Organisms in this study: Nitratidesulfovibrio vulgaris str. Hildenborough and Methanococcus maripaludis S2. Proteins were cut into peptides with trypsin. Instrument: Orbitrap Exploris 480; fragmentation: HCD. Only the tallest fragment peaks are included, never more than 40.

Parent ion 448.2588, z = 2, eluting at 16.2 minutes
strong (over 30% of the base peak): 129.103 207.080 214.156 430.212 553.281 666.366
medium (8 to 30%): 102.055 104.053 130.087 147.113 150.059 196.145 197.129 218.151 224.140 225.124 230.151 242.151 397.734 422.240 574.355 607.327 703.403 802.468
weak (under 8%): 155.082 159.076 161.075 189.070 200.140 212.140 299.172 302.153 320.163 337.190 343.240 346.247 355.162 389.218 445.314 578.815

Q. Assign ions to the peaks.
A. 147.113 y1, 218.151 y2, 422.240 y4, 553.281 y5, 666.366 y6, 397.734 y7++, 230.151 b2, 129.103 y1-H2O, 130.087 y1-NH3, 200.140 y2-H2O, 389.218 y7-NH3++, 212.140 b2-H2O, 302.153 int LMG, 104.053 imm(M)

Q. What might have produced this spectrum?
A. TKLMGFAK, 99%
Probably mixed in: MGPEQVEEVAKK/3 at m/z 448.90, with 189.070 b2, 346.247 y3, 445.314 y4, 574.355 y5, 703.403 y6, 802.468 y7